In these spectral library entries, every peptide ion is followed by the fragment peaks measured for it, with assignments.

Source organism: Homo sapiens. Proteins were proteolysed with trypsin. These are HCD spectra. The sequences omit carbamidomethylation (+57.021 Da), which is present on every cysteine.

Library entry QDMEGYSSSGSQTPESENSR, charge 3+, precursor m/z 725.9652
136.076 84 immonium Y; 175.120 43 y1; 181.061 53; 198.088 55; 199.108 102 TP internal; 213.087 56; 216.099 65 a2; 226.083 101 b2-H2O;
227.067 51 b2-NH3; 227.103 77 PE internal; 244.093 117 b2; 261.091 80 ME internal; 262.152 46 y2; 282.109 75; 318.112 78 MEG internal; 342.142 42;
358.107 153 b3-NH3; 375.134 69 b3; 376.195 138 y3; 400.681 51 y7-H2O^2; 409.687 310 y7^2; 460.213 45 y8^2; 486.167 75 b4-H2O; 505.240 76 y4;
506.236 48; 506.725 43; 543.187 45 b5-H2O; 544.173 66 b5-NH3; 592.270 500 y5; 635.265 49; 703.302 64 y6-H2O; 706.252 91 b6-H2O;
707.246 45; 721.313 199 y6; 724.261 56 b6; 801.341 45 y7-NH3; 818.366 999 y7; 919.415 195 y8; 1012.437 66; 1030.456 45 y9-NH3
Match confidence: firm

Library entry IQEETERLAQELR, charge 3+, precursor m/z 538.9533
101.071 270 immonium Q; 102.055 212 immonium E; 110.072 303; 115.087 118; 120.081 384; 129.066 143; 129.102 650; 130.086 128;
131.118 409; 136.076 498; 147.113 146; 158.092 157 y1-NH3; 175.119 707 y1; 197.128 150; 207.112 131; 213.086 132;
225.123 164 b2-NH3; 241.081 119; 242.149 240 b2; 288.203 737 y2; 299.061 176; 301.059 237; 419.724 134; 443.268 179 y7^2;
486.304 282; 495.254 131; 558.312 258 y9^2; 616.342 199 y5; 622.832 338 y10^2; 664.340 177; 678.346 187 y11-H2O^2; 687.353 999 y11^2;
729.423 189 y6; 741.390 149; 742.379 265 y12-H2O^2; 742.872 632 y12-NH3^2; 751.382 571 y12^2; 825.457 185; 838.442 143; 1086.506 165
Match confidence: firm